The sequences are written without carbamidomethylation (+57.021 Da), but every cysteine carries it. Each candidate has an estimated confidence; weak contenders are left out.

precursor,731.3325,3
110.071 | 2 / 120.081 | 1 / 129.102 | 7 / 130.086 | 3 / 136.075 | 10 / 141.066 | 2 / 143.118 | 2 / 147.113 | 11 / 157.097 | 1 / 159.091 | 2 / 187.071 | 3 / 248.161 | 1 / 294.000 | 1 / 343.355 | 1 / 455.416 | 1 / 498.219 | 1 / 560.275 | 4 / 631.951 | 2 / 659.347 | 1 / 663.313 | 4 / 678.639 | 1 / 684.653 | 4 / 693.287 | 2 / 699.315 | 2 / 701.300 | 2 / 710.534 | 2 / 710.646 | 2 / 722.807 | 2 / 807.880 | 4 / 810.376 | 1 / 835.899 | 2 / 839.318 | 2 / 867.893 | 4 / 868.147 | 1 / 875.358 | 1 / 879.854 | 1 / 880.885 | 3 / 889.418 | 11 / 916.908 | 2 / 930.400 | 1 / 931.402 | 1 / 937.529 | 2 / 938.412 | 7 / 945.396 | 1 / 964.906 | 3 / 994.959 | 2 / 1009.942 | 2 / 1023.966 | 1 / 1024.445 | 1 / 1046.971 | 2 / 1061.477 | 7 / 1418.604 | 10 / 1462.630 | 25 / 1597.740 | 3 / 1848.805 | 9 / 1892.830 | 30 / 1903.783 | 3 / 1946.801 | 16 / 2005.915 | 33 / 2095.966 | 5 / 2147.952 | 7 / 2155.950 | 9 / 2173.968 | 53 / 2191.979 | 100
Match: ADIDYNTSEAHTTYGVIGVK with a calcium ion in place of two protons (+37.947 Da) (unlocalised) (tentative)
Peak identities: precursor at 2191.979 | y18 at 2005.915 | y17 at 1892.830 | b18 at 1946.801 | y16 2+ at 889.418 | y1 at 147.113 | imm Y at 136.075 | y1-H2O at 129.102 | y17-NH3 2+ at 938.412 | y15 2+ at 807.880 | b2 at 187.071 | y16-NH3 2+ at 880.885 | b18-H2O 2+ at 964.906 | y1-NH3 at 130.086 | y9 at 937.529 | imm H at 110.071 | y18-NH3 2+ at 994.959 | b15 2+ at 839.318 | b16-H2O 2+ at 879.854 | b17 2+ at 945.396

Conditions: The digesting enzyme was trypsin. Acquired on Orbitrap Fusion Lumos. Note that fragments of known charge are reported as if singly charged.